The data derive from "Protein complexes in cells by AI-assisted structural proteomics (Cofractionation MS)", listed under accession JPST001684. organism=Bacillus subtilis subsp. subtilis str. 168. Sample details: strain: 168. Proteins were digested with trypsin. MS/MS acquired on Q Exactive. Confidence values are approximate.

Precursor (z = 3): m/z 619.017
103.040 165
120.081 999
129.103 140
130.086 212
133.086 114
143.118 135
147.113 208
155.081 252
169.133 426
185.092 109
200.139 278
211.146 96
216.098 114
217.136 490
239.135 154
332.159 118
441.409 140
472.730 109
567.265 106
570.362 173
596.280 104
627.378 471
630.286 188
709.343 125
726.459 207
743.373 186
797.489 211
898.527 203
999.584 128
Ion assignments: 147.113 is y1 | 570.362 is y5 | 627.378 is y6 | 726.459 is y7 | 797.489 is y8 | 898.527 is y9 | 999.584 is y10 | 630.286 is b6 | 743.373 is b7 | 129.103 is y1-H2O | 130.086 is y1-NH3 | 217.136 is a2 | 155.081 is int(GP)
Peptide call: LMNEAALITTAVGPNVLK, firm, 99%
Cleavages seen: 9 of 17
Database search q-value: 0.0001
Source protein: Mannitol-1-phosphate 5-dehydrogenase (mtlD, P42957)
Protein positions: 78-95
Protein's organism: Bacillus subtilis
Order not shown by the fragments: L1-A6, P14-L17